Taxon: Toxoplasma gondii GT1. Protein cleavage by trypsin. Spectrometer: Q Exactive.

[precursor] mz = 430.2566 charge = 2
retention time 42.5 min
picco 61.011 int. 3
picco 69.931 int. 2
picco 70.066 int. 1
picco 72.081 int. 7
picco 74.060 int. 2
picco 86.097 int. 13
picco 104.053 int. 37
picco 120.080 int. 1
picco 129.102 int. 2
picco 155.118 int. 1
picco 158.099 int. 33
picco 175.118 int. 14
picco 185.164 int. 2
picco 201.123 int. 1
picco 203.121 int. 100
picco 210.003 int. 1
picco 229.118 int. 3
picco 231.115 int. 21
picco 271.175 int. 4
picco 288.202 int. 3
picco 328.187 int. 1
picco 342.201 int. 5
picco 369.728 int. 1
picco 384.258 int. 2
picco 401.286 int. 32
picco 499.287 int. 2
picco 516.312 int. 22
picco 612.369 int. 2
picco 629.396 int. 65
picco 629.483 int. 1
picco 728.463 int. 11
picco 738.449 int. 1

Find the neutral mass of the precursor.
858.499 Da, which is the difference m/z − 1.00728 multiplied by 2.

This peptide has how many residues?
7 residues in total.

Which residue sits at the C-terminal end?
Arginine [R].

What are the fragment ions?
m/z 175.118: y1 +R
m/z 288.202: y2 +L
m/z 401.286: y3 +L
m/z 516.312: y4 +D
m/z 629.396: y5 +L
m/z 728.463: y6 +V
m/z 231.115: b2 +MV
m/z 271.175: y2-NH3
m/z 384.258: y3-NH3
m/z 499.287: y4-NH3
m/z 612.369: y5-NH3
m/z 203.121: a2
m/z 201.123: LD-CO internal
m/z 229.118: LD internal
m/z 328.187: VLD internal
m/z 342.201: LDL internal
m/z 72.081: imm. V
m/z 86.097: imm. L/I
m/z 104.053: imm. M

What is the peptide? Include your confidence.
MVLDLLR
ID confidence: almost certain, 99%
Also possible: none found